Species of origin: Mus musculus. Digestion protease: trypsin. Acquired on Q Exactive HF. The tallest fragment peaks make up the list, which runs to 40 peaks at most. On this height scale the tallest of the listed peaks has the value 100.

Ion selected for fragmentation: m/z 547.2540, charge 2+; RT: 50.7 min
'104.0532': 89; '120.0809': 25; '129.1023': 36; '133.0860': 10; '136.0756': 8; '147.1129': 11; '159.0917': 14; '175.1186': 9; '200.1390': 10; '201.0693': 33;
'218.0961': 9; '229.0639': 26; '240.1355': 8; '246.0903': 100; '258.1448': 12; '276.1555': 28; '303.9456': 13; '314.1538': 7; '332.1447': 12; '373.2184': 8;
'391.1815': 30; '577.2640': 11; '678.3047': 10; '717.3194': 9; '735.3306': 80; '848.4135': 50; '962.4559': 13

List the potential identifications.
#1 MNIGTWDEK (secure)

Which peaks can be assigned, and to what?
104.0532 is imm(M), 129.1023 is y(1)-H2O, 147.1129 is y(1), 159.0917 is imm(W), 218.0961 is a(2), 229.0639 is b(2)-NH3, 246.0903 is b(2), 258.1448 is y(2)-H2O, 276.1555 is y(2), 391.1815 is y(3), 577.2640 is y(4), 678.3047 is y(5), 717.3194 is y(6)-H2O, 735.3306 is y(6), 848.4135 is y(7), 962.4559 is y(8)

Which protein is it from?
YTH domain-containing family protein 3 (Ythdf3, Q8BYK6), residues 274 to 282.

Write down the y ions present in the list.
y1, y2, y3, y4, y5, y6, y7 and y8.